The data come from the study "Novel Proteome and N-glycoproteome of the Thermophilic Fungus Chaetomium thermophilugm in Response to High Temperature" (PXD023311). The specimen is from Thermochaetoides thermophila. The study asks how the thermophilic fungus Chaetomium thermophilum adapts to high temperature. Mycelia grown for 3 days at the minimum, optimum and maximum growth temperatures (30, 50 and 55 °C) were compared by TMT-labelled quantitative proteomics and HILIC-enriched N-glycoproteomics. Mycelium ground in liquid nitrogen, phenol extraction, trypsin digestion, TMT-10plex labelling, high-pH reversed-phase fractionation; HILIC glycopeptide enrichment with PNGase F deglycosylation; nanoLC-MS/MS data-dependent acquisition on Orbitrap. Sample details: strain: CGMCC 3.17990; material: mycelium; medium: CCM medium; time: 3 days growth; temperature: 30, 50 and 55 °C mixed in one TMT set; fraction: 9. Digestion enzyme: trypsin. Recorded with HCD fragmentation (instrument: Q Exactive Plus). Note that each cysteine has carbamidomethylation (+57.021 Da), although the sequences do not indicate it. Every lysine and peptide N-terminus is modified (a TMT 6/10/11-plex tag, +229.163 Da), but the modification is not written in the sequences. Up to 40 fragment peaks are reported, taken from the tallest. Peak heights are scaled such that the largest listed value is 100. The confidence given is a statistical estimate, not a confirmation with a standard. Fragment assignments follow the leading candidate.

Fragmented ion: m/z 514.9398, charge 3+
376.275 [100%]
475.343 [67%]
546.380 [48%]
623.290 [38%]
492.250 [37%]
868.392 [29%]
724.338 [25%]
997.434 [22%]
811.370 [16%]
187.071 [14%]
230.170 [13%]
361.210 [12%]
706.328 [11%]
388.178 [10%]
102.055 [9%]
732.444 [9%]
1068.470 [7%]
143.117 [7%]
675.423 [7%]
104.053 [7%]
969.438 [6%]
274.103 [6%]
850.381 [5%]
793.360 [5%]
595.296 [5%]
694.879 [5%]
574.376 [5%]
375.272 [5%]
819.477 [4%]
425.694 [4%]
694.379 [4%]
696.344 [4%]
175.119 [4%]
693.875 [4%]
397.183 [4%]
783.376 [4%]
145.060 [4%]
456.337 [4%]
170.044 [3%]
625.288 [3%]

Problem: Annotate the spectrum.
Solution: {"376.275": "y1 +K", "475.343": "y2 +V", "546.380": "y3 +A", "675.423": "y4 +E", "732.444": "y5 +G", "819.477": "y6 +S", "361.210": "b1 +M", "492.250": "b2 +M", "623.290": "b3 +M", "724.338": "b4 +T", "811.370": "b5 +S", "868.392": "b6 +G", "997.434": "b7 +E", "1068.470": "b8 +A", "706.328": "b4-H2O", "793.360": "b5-H2O", "850.381": "b6-H2O", "595.296": "a3", "696.344": "a4", "783.376": "a5", "969.438": "a7", "145.060": "int. SG", "187.071": "int. GE", "274.103": "int. SGE", "102.055": "immonium E", "104.053": "immonium M", "230.170": "cleaved tag"}

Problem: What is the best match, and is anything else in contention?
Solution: MMMTSGEAVK
Est. probability: 0.99
Also possible: n/a

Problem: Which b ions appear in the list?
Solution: b1, b2, b3, b4, b5, b6, b7 and b8.